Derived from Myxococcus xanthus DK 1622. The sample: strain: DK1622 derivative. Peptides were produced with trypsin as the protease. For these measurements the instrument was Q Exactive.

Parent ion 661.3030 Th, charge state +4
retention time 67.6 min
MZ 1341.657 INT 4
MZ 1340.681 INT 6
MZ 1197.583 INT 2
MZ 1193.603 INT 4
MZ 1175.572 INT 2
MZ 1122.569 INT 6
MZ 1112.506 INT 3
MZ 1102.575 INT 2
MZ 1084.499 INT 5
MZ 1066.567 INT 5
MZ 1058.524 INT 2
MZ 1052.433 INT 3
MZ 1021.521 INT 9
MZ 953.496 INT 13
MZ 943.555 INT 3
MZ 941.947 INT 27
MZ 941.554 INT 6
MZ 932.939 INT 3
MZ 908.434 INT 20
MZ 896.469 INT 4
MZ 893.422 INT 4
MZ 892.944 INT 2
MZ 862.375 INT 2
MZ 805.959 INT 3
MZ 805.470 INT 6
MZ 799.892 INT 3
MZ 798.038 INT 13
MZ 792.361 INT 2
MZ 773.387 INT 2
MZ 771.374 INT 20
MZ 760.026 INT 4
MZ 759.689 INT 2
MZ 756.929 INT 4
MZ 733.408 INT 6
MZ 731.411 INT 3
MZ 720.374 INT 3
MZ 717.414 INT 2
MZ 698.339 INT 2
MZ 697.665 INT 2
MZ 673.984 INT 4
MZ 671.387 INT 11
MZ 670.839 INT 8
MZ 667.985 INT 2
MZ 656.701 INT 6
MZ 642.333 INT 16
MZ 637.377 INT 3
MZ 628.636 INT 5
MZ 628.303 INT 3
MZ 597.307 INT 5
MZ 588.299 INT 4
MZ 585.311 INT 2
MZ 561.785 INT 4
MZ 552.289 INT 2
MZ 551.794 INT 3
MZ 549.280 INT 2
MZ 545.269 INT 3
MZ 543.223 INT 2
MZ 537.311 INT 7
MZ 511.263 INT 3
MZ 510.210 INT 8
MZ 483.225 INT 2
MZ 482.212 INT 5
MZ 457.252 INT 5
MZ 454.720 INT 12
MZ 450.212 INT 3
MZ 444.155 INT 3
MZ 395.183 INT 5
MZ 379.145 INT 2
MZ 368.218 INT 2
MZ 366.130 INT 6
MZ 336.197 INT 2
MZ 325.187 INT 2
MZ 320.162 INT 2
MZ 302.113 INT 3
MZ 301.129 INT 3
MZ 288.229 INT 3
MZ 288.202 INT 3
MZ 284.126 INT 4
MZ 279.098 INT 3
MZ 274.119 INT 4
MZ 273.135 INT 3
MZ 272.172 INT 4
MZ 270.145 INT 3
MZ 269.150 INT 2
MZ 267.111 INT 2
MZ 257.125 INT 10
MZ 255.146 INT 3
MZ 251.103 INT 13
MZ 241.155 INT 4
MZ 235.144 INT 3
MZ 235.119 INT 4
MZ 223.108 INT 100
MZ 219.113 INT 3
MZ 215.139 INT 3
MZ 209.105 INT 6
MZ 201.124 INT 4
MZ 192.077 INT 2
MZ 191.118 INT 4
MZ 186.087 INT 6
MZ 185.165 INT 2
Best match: SYDWAHPGEC[Carbamidomethyl]VFATLHEGQGGAPR [99%]
Modified residues: carbamidomethylation on C10 | Elemental formula: C116H164N34O36S | Monoisotopic mass: 2641.1768 Da | Intensity explained: 67% | Bonds covered: 17 of 23 | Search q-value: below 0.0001 | Species: Myxococcus xanthus | Measured neutral mass: 2641.183 Da | Order not fixed by the main ion series: S1-Y2, G8-C10, G20-A22, P23-R24
Annotated peaks:
272.172	y2
457.252	y5
585.311	y6
642.333	y7
771.374	y8
908.434	y9
454.720	y9^2
1021.521	y10
511.263	y10^2
1122.569	y11
561.785	y11^2
1193.603	y12
597.307	y12^2
1340.681	y13
670.839	y13^2
720.374	y14^2
893.422	y17^2
941.947	y18^2
628.303	y18^3
673.984	y19^3
697.665	y20^3
759.689	y21^3
798.038	y22^3
251.103	b2
366.130	b3
255.146	y2-NH3
588.299	y12-H2O^2
932.939	y18-H2O^2
223.108	a2
186.087	internal GQ
191.118	internal FA-CO
209.105	internal AH
215.139	internal TL
219.113	internal FA
235.119	internal HP
267.111	internal HE
274.119	internal DW-CO
279.098	internal YD
284.126	internal PGE
302.113	internal DW
320.162	internal FAT
395.183	internal WAH
444.155	internal PGEC[Carbamidomethyl]
510.210	internal DWAH
543.223	internal PGEC[Carbamidomethyl]V
628.636	y18^3 M+1
760.026	y21^3 M+1